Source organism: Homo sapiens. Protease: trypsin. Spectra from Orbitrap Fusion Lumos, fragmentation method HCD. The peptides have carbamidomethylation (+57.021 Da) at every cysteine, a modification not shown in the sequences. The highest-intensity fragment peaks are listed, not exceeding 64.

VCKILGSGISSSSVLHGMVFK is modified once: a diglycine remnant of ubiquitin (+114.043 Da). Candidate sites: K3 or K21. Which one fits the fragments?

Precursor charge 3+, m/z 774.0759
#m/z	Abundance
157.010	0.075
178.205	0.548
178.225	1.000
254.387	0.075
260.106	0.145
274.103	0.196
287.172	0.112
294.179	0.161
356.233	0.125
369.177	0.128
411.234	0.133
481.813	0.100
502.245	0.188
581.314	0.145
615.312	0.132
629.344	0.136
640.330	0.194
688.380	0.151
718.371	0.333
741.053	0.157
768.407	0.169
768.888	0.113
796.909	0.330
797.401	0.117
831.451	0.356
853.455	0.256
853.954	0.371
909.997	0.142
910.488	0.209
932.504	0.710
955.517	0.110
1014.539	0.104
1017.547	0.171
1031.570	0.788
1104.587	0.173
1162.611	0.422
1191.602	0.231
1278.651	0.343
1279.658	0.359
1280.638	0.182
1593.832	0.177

Ion evidence (y6+ at 718.371, y7+ at 831.451 and y12+ at 1278.651) fits K3, not K21. Localized to K3: VCK(gg)ILGSGISSSSVLHGMVFK.

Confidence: 0.99
Peaks accounted for: b2+ (260.11) | y2+ (294.18) | b3+ (502.25) | y5+ (581.31) | internal CK(gg)IL (629.34) | y6+ (718.37) | y20+++ (741.05) | y15++ (768.41) | y16++ (796.91) | y7+ (831.45) | y17++ (853.46) | y17++ iso1 (853.95) | y18++ (910.00) | y9+ (1017.55) | y10+ (1104.59) | y11+ (1191.60) | y12+ (1278.65) | y12+ iso1 (1279.66)